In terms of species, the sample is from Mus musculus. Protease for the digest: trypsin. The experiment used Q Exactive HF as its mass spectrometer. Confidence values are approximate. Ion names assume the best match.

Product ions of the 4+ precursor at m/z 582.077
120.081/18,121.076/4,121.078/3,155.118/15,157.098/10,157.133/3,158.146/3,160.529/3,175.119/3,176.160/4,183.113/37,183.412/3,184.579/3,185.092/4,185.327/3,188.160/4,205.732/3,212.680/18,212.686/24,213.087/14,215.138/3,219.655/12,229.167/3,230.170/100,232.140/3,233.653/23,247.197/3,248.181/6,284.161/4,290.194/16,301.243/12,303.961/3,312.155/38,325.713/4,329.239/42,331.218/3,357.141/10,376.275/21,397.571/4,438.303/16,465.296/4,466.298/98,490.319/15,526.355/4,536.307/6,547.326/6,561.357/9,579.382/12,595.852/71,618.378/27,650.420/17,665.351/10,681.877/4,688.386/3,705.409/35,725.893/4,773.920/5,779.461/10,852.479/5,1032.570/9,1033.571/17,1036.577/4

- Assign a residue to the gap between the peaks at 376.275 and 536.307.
  The gap comes to 160.032. The residue that fits is cysteine (C) with carbamidomethylation, residue mass 160.031.

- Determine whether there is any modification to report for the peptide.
  Yes. Mods: a TMT 6/10/11-plex tag on the N-terminus, a TMT 6/10/11-plex tag on K12, carbamidomethylation on C14 and a TMT 6/10/11-plex tag on K15.

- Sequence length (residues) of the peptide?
  Peptide length = 15 residues.

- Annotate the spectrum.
  internal-PS-CO	157.10
internal-PS	185.09
internal-DP	213.09
whole tag	230.17
b2 2+	233.65
b3 2+	290.19
a1	301.24
b4 2+	325.71
b1	329.24
internal-PSGD	357.14
y1	376.28
y6 3+	397.57
a2	438.30
b2	466.30
internal-PAK(+229.16)	526.36
y2	536.31
y5 2+	547.33
b3	579.38
y6 2+	595.85
b4	650.42
y3	665.35
y8 2+	681.88
y10 2+	773.92
b5	779.46

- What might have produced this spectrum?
  (+229.16)-VHLAEPSGDPAK(+229.16)EC(+57.02)K(+229.16), 99%

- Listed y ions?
  y1, y2, y3, y5, y6, y8 and y10.

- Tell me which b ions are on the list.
  b1, b2, b3, b4 and b5.

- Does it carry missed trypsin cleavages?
  Yes: after K12 (1 in all).

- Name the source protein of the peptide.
  14 kDa phosphohistidine phosphatase (Phpt1, Q9DAK9), residues 26 to 40.